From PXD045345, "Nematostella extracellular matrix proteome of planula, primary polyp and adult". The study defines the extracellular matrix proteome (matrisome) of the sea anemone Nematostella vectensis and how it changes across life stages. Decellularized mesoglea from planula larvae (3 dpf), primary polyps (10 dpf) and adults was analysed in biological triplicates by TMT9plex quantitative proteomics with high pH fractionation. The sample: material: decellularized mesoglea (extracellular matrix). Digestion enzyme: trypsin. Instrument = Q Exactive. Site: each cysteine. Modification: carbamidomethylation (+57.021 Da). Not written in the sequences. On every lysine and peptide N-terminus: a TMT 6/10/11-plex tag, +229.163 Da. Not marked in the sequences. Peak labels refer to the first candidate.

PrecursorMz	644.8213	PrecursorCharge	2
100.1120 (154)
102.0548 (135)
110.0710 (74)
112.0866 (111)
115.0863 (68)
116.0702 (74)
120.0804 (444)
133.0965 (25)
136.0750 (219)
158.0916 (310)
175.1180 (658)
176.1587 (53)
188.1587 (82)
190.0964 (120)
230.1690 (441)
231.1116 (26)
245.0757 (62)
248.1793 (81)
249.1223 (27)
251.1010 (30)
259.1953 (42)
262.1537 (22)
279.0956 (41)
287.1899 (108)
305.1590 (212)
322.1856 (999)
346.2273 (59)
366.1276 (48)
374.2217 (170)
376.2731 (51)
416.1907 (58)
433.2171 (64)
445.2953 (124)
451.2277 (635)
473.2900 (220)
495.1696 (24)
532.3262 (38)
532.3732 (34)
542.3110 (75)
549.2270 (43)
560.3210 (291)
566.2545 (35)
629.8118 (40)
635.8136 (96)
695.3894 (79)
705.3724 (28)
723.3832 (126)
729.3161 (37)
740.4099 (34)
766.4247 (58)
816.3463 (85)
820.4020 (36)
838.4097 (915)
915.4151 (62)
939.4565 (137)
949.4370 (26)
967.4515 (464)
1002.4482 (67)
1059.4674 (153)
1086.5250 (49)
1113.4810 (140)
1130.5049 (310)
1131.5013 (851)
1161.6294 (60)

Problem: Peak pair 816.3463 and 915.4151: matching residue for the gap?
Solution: A residue mass of 99.0684, that of valine (V), matches the observed gap of 99.0688.

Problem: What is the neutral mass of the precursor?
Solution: 1287.628 Da, where the mass equals 2 times (m/z − 1.00728).

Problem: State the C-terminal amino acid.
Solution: Residue: arginine (R).

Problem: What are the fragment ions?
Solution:
ion	m/z
y2	322.1856
b6	838.4097
y1	175.1180
y3	451.2277
b7	967.4515
imm. F	120.0804
cleaved tag	230.1690
y1-NH3	158.0916
b4	560.3210
b3	473.2900
imm. Y	136.0750
y2-NH3	305.1590
b2	374.2217
a7	939.4565
imm. E	102.0548
b5	723.3832
a3	445.2953
imm. R-NH3	112.0866
b1	287.1899
precursor-H2O^2	635.8136
y6	816.3463
a5	695.3894
b4-H2O	542.3110
y8	1002.4482
y3-H2O	433.2171
y7	915.4151
int DE	245.0757
a2	346.2273
int SYD	366.1276
y4-NH3	549.2270
a1	259.1953
int YD	279.0956
a4	532.3262
y5	729.3161
b6-H2O	820.4020
y4	566.2545
int SY	251.1010
b5-H2O	705.3724
b7-H2O	949.4370
int SYDE	495.1696

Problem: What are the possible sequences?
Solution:
1) GSVSYDEFR, probability 99%

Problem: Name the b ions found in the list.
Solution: b1, b2, b3, b4, b5, b6 and b7.

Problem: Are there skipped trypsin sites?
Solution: No site was missed.